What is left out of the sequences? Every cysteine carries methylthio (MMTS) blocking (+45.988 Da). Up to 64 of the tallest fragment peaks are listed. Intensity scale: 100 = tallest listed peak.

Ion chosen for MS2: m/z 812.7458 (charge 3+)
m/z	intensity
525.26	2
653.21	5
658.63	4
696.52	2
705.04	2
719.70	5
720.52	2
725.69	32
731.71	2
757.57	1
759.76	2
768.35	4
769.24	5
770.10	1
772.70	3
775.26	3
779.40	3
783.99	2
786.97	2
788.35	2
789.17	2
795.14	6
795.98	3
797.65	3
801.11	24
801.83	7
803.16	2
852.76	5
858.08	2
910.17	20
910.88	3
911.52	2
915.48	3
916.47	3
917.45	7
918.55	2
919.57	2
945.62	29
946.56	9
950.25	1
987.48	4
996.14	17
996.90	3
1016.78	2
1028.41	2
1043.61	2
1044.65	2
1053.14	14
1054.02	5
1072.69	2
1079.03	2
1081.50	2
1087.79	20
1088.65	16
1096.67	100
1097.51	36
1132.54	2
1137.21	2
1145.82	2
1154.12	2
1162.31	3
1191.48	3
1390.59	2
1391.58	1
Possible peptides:
1) LMSNTADQSLALYIFDQHLQK - confident
Modified residues: none
Formula: C108H170N28O34S
Precursor mass error: +0.0 ppm
Intensity explained: 56%
Bond coverage: 12 of 20
Source protein: Ferritin (Fer1, K9UVP3)
Residues: 201-221
Precursor neutral mass: 2435.216 Da
Fragment annotation:
525.26	2	y4
653.21	5	y5
658.63	4	none
696.52	2	none
705.04	2	none
719.70	5	none
720.52	2	none
725.69	32	y19-H2O³⁺ or y19-NH3³⁺
731.71	2	none
757.57	1	none
759.76	2	none
768.35	4	y6
769.24	5	none
770.10	1	none
772.70	3	none
775.26	3	none
779.40	3	none
783.99	2	none
786.97	2	none
788.35	2	none
789.17	2	none
795.14	6	none
795.98	3	none
797.65	3	none
801.11	24	none
801.83	7	none
803.16	2	none
852.76	5	none
858.08	2	none
910.17	20	y15²⁺
910.88	3	none
911.52	2	none
915.48	3	y7
916.47	3	none
917.45	7	none
918.55	2	none
919.57	2	none
945.62	29	y16²⁺
946.56	9	none
950.25	1	none
987.48	4	none
996.14	17	y17²⁺
996.90	3	none
1016.78	2	none
1028.41	2	y8
1043.61	2	none
1044.65	2	none
1053.14	14	y18²⁺
1054.02	5	none
1072.69	2	none
1079.03	2	none
1081.50	2	b19²⁺
1087.79	20	y19-H2O²⁺ or y19-NH3²⁺
1088.65	16	none
1096.67	100	y19²⁺
1097.51	36	none
1132.54	2	none
1137.21	2	none
1145.82	2	none
1154.12	2	none
1162.31	3	none
1191.48	3	y9
1390.59	2	b13-H2O
1391.58	1	b13-H2O+i

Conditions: Species of origin: Bemisia tabaci. Sample conditions: material: whole adult insects; medium: cotton seedlings. enzyme=trypsin. The instrument was LTQ Orbitrap Velos. Fragment masses are of low resolution, good to about 0.5 m/z.